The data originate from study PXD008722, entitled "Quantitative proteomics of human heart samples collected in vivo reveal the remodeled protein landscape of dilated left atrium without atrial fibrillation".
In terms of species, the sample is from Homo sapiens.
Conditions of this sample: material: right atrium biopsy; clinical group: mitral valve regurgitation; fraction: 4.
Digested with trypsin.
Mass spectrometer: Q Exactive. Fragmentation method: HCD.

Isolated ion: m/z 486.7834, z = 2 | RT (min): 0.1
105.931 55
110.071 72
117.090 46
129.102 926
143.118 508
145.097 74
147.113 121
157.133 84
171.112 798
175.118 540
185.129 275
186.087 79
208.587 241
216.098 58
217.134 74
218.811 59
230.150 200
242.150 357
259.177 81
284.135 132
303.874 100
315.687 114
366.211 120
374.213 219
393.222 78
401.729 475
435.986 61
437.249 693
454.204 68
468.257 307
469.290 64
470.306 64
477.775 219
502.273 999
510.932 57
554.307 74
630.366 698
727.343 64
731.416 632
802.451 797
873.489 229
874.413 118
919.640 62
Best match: VAATKQAQR
Estimated confidence: 99%
Other candidates: none found
PTMs: none; Elemental formula: C40H73N15O13; Calculated monoisotopic mass: 971.5512 Da; Matched intensity: 68%; Bonds covered: 7 of 8; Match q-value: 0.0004; Protein match: Myosin regulatory light chain 2, atrial isoform (MYL7, Q01449); Position in protein: 12-20
Matched peaks:
- a2+, 143.12
- b2+, 171.11
- y1+, 175.12
- TK internal, 230.15
- b3+, 242.15
- y5++, 315.69
- y6++, 366.21
- y3+, 374.21
- y7++, 401.73
- y8++, 437.25
- precursor-H2O++, 477.78
- y4+, 502.27
- y5+, 630.37
- y6+, 731.42
- y7+, 802.45
- y8+, 873.49